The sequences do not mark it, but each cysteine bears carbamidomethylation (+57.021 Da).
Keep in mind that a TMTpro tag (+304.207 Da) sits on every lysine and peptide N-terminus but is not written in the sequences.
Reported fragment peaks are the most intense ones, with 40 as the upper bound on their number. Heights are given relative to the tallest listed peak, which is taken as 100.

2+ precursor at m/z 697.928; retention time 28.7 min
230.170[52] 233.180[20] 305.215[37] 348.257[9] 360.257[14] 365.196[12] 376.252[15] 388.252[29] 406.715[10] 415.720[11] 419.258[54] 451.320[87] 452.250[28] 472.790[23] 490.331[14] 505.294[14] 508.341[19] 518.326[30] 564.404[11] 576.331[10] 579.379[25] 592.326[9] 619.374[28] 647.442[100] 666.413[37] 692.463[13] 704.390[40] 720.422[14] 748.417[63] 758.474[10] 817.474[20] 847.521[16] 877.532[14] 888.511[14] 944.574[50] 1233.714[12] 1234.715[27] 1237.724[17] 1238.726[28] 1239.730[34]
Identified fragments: 451.320 y1 +K | 647.442 y3 +PV | 877.532 y5 +TE | 419.258 b1 +N | 518.326 b2 +V | 619.374 b3 +T | 748.417 b4 +E | 758.474 y4-H2O | 490.331 a2 | 720.422 a4 | 305.215 intact tag
Ranked matches:
- NVTEPVK - 0.95
Modifications: only the fixed ones
Chemical formula: C50[13C]14H109N11[15N]4O18
Calculated monoisotopic mass: 1393.8426 Da
Intensity explained: 42%
Species: Rattus norvegicus
Order taken from the database: P5-V6
Looks chimeric with: AEAQIAGK (2+), giving 505.294 b2 | 508.341 y2 | 576.331 b3 | 579.379 y3 | 692.463 y4 | 704.390 b4 | 817.474 b5 | 888.511 b6

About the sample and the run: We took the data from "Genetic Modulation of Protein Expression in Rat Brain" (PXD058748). Organism: Rattus norvegicus. Recorded for this sample: material: whole brain. The sample was digested using trypsin. Fragmentation: HCD; instrument: Orbitrap Fusion.